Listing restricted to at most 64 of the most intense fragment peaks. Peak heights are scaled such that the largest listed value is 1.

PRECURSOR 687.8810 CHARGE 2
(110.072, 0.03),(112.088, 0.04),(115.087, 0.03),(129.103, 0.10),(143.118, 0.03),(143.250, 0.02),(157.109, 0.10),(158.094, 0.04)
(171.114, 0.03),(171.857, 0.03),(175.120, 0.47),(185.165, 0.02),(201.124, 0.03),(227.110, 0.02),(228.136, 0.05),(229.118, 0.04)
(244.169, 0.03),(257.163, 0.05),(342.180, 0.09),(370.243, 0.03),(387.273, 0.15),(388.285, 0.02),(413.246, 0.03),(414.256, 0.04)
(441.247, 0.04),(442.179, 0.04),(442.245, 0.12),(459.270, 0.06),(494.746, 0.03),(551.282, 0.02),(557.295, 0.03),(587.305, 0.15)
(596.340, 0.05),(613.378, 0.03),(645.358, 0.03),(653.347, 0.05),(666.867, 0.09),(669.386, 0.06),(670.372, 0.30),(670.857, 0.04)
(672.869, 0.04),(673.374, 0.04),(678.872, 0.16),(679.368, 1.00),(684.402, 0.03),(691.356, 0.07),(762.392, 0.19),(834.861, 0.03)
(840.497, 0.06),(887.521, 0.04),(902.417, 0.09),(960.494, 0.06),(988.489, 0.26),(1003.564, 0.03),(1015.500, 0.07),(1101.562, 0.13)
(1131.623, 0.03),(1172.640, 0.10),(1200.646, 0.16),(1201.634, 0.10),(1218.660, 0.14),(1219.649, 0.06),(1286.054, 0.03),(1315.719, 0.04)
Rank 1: RSQYGVAPELVR (firm)
Calculated monoisotopic mass: 1373.7415 Da
Bond coverage: 9 of 11
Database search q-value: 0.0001
Precursor neutral mass: 1373.747 Da
Order not fixed by the main ion series: G5-V6, P8-E9
Fragment matches:
679.37 prec-17^2
175.12 y(1)
988.49 b(9)
762.39 b(7)
678.87 prec-18^2
1200.65 b(11)
387.27 y(3)
1218.66 y(11)
1101.56 b(10)
1172.64 a(11)
157.11 y(1)-18
1201.63 y(11)-17
691.36 b(6)
960.49 a(9)
840.50 y(8)
257.16 y(2)-17
596.34 y(5)-17
228.14 int. GVA
112.09 immonium R-17
158.09 y(1)-17
1003.56 y(9)
684.40 y(6)
494.75 b(9)^2
613.38 y(5)
1131.62 y(10)
171.11 int. VA
370.24 y(3)-17
143.12 int. VA-28
551.28 b(10)^2

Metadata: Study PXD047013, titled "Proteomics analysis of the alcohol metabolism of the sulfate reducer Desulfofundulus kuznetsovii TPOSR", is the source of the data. The sample originates from Desulfofundulus sp. TPOSR. The sample: strain: TPOSR (DSM 110707); genome: GCF_011393055.1; material: cells; treatment: lactate (20 mM) as electron donor; time: mid-exponential phase. The digesting enzyme was trypsin. The spectra come from Orbitrap Exploris 480, and fragmentation was by HCD.